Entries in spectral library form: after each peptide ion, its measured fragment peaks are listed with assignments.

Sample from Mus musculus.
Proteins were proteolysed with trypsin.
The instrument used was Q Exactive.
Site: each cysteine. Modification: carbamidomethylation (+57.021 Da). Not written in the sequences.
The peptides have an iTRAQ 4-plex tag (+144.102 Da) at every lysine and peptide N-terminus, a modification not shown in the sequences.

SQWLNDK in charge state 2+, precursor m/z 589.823
<peaks>
m/z=110.071, intensity=36
m/z=136.076, intensity=8
m/z=145.108, intensity=50, label=whole tag
m/z=158.092, intensity=4
m/z=159.091, intensity=5, label=W immonium
m/z=175.119, intensity=23
m/z=204.145, intensity=7, label=a1
m/z=216.098, intensity=5
m/z=216.146, intensity=4
m/z=216.182, intensity=12
m/z=228.182, intensity=9
m/z=232.141, intensity=15, label=b1
m/z=244.177, intensity=18
m/z=291.215, intensity=100, label=y1
m/z=332.205, intensity=5, label=a2
m/z=342.189, intensity=4, label=b2-H2O
m/z=357.262, intensity=7
m/z=360.200, intensity=19, label=b2
m/z=372.236, intensity=4
m/z=373.256, intensity=18
m/z=374.216, intensity=5
m/z=378.247, intensity=7
m/z=402.245, intensity=9
m/z=406.242, intensity=14, label=y2
m/z=419.274, intensity=6
m/z=472.308, intensity=4
m/z=476.301, intensity=4
m/z=477.295, intensity=6
m/z=486.305, intensity=6
m/z=491.331, intensity=4
m/z=503.258, intensity=6, label=y3-NH3
m/z=513.209, intensity=5
m/z=518.285, intensity=16, label=a3
m/z=520.285, intensity=33, label=y3
m/z=530.306, intensity=8
m/z=541.204, intensity=6
m/z=546.279, intensity=15, label=b3
m/z=548.317, intensity=9
m/z=557.323, intensity=31
m/z=581.309, intensity=6, label=precursor-NH3++
m/z=628.341, intensity=16
m/z=633.369, intensity=30, label=y4
m/z=659.364, intensity=7, label=b4
m/z=661.401, intensity=7
m/z=669.263, intensity=9
m/z=693.391, intensity=4
m/z=709.332, intensity=7
m/z=740.301, intensity=8
m/z=741.391, intensity=9
m/z=757.384, intensity=15
m/z=819.450, intensity=19, label=y5
m/z=822.417, intensity=4
m/z=840.372, intensity=5
m/z=870.469, intensity=35
m/z=888.435, intensity=6, label=b6
m/z=930.483, intensity=8, label=y6-NH3
m/z=934.465, intensity=5
m/z=935.492, intensity=6
m/z=947.507, intensity=5, label=y6
m/z=969.537, intensity=31
m/z=1016.528, intensity=4
m/z=1017.512, intensity=6
m/z=1033.516, intensity=8
m/z=1034.542, intensity=37
</peaks>
Match probability: 99%